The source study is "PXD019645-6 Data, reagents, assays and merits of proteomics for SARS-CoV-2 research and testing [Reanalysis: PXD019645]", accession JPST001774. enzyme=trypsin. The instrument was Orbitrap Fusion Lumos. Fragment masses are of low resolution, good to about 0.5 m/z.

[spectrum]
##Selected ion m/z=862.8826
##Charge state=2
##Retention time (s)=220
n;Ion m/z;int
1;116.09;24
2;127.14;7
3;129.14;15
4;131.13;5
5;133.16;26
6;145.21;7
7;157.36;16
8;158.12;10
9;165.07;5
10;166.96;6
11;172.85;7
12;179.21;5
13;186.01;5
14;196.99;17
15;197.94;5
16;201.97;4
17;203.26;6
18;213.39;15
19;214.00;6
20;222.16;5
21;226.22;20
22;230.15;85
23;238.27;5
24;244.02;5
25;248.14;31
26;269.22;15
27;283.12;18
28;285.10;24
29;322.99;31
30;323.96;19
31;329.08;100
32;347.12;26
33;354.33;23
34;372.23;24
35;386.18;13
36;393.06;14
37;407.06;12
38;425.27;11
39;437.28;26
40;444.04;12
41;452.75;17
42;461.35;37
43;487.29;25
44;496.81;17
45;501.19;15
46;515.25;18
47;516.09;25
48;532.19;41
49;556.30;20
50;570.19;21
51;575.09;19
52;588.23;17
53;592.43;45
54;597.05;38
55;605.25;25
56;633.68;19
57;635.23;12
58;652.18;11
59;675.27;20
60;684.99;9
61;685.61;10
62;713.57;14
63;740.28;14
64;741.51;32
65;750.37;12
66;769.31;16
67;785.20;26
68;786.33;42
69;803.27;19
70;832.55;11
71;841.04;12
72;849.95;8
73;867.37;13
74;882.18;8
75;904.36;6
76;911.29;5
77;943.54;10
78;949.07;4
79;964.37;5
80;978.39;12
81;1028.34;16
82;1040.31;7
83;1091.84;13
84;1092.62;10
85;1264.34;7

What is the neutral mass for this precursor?
The expression (m/z − 1.00728) × 2 evaluates to 1723.751 Da.

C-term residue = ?
K (lysine).

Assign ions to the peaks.
ion	m/z
b3-H2O	329.08
b2-H2O	230.15
y5	592.43
b5	532.19
b4	461.35
b2	248.14
b3	347.12
a1	133.16
y4-H2O	487.29
a6	605.25
b5-NH3	515.25
y1-H2O	129.14
y7	867.37
y8-NH3	978.39

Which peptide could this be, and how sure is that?
C[Carbamidomethyl]SVNATPQQM[Oxidation]SQTEK
Probability correct: 99%
Other contenders: none in contention

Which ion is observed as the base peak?
The signal at m/z 329.08 is annotated b3-H2O: the first 3 residues (CSV), charge 1+ after loss of water.